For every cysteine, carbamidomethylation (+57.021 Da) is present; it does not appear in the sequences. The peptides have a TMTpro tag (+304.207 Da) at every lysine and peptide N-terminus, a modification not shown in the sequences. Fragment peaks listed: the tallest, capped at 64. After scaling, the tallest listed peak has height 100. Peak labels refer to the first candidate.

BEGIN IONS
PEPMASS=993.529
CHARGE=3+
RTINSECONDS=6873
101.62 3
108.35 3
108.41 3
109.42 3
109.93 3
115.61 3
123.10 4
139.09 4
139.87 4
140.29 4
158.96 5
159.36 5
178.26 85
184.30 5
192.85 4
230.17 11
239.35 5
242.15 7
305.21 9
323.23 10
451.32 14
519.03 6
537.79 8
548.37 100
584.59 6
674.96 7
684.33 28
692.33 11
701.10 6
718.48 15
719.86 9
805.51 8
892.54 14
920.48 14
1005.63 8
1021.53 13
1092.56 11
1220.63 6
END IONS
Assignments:
451.32: y1 +K
548.37: y2 +P
718.48: y4 +GL
805.51: y5 +S
892.54: y6 +S
1005.63: y7 +I
920.48: b6
1021.53: b7 +T
1092.56: b8 +A
1220.63: b9 +Q
242.15: int. LQ
305.21: whole tag
Proposed sequence: VAMQDATAQM(ox)AM(ox)LQFISSGLPK
Match confidence: probable
PTMs: oxidation on M10 and oxidation on M12
Formula: C117[13C]14H218N28[15N]4O39S3
Calculated mass: 2977.5572 Da
Share of listed intensity explained: 47%
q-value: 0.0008
Taxon: Mus musculus
Order not shown by the fragments: V1-A6, M10-F15, G19-L20

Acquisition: The analysed material came from Mus musculus. The study asks how mutant CHCHD10 drives metabolic rewiring and the mitochondrial integrated stress response in the heart before bioenergetic failure. Heart tissue from CHCHD10 knock-in mutant mice and wild-type controls was profiled by proteomics. Digestion protease: trypsin. These are HCD spectra acquired on Orbitrap Fusion Lumos.